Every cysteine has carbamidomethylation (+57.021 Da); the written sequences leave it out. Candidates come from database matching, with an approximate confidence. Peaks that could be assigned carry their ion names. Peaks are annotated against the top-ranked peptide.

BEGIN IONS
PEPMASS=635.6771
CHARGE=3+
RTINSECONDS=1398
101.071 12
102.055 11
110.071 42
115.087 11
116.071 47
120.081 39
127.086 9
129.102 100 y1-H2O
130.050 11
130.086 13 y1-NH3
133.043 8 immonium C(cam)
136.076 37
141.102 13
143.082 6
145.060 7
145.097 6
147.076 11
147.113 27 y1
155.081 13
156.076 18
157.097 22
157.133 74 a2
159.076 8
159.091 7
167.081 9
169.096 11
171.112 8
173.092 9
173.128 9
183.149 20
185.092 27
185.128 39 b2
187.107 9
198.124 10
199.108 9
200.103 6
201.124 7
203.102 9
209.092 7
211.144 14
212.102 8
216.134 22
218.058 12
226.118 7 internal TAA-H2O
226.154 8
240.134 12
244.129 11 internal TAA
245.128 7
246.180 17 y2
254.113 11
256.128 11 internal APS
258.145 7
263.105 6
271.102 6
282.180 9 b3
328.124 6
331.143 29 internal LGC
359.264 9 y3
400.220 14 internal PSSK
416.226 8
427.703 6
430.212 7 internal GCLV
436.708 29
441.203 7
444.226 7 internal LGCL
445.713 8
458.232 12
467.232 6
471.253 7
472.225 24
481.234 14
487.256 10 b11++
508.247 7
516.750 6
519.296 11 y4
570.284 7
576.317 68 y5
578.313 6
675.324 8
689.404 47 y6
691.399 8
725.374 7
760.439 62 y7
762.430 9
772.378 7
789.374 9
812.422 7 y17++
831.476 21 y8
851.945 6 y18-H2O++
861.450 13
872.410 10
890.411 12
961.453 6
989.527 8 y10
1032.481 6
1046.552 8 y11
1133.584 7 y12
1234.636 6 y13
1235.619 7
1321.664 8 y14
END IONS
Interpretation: LAPSSKSTSGGTAALGCLVK
ID confidence: 99%
Alternative assignments: none
Elemental formula: C80H141N23O28S; Precursor mass error: +3.0 ppm

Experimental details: The sample was taken from Homo sapiens. The fragments were produced by HCD.